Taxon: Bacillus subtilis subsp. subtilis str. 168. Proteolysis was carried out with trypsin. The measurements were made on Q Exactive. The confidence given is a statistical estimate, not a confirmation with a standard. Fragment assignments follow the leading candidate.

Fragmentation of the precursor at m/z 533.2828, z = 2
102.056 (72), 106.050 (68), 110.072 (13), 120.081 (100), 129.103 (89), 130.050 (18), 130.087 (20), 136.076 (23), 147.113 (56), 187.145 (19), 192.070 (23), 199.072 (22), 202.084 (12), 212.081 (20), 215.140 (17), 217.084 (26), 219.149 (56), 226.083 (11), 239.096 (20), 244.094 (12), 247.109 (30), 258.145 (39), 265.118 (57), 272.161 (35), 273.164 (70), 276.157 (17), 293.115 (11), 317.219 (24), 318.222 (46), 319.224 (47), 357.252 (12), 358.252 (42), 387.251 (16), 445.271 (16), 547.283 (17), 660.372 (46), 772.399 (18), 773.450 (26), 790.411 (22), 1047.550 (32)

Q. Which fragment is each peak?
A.
mz,ion
147.113,y1
276.157,y2
547.283,y4
660.372,y5
773.450,y6
293.115,b2
790.411,b6
129.103,y1-H2O
130.087,y1-NH3
258.145,y2-H2O
772.399,b6-H2O
102.056,a1
265.118,a2
136.076,immonium Y

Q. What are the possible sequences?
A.
1. EYIIRDEK [firm, 99%]

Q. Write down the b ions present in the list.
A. b2 and b6.

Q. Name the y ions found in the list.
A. y1, y2, y4, y5 and y6.